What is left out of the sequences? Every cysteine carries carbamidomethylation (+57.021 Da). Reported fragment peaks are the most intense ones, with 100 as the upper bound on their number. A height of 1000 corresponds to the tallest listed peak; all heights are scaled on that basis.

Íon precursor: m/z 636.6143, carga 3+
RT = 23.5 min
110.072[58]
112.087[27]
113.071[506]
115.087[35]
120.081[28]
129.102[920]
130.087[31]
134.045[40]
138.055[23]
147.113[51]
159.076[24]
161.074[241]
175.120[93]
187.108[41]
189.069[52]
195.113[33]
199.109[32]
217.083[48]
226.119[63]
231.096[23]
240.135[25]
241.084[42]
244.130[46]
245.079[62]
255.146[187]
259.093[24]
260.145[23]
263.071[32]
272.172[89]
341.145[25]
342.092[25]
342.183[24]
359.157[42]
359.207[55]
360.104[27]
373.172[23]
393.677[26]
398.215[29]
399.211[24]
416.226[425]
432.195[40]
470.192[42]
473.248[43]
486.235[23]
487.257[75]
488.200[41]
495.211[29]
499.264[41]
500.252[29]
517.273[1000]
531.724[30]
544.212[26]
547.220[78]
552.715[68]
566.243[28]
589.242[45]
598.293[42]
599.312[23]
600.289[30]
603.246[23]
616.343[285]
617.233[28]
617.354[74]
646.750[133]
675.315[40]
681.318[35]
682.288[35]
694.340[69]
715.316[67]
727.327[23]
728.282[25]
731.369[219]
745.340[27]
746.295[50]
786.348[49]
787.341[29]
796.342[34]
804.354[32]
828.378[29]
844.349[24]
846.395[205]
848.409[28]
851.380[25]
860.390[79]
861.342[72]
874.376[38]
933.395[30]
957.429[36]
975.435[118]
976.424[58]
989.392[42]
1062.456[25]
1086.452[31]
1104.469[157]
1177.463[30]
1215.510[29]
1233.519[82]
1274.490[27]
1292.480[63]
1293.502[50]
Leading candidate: GMKDDKEEEDDVTGSPR
Confidence: almost certain, 99%
Other possibilities: none in contention
Modifications: none; Chemical formula: C75H122N22O34S; Monoisotopic mass: 1906.8215 Da; Share of listed intensity explained: 60%; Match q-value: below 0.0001; Protein: Beta-arrestin-1 (ARRB1, Q95223); Neutral mass: 1906.821 Da; Residues the ladder does not order: G1-M2
Marked peaks: y5 517.273, y4 416.226, y6 616.343, a2 161.074, y7 731.369, y8 846.395, y2-NH3 255.146, y10 1104.469, b11^2 646.750, y9 975.435, y1 175.120, y2 272.172, y11 1233.519, y15^2 860.390, b5 547.220, b11 1292.480, int ED 245.079, y3 359.207, b2 189.069, b7-H2O 786.348, int ED-CO 217.083, int KD 244.130, b10^2 589.242, int KDD 359.157, int EE-H2O 241.084, int DDKE 488.200, y5-H2O 499.264, b4 432.195, b6 675.315, y9-H2O 957.429, y12^2 681.318, y14^2 796.342, b7 804.354, b10 1177.463, b9^2 531.724, b8 933.395, y11-H2O 1215.510, y5-NH3 500.252, b7-NH3 787.341, y4-H2O 398.215, y8-H2O 828.378, immonium R-NH3 112.087, b11-H2O 1274.490, int EDD 360.104, b7-H2O^2 393.677, y15-H2O^2 851.380, int EDD-H2O 342.092, b9 1062.456, int EE 259.093, int TG 159.076, y3-NH3 342.183, int MK 260.145, y6-NH3 599.312, int DKE 373.172, int EE-CO 231.096

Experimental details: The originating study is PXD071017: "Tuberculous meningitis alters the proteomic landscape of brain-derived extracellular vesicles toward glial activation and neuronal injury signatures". In terms of species, the sample is from Oryctolagus cuniculus. Recorded for this sample: material: brain-derived extracellular vesicles. The protease here was trypsin. MS used: Orbitrap Exploris 240.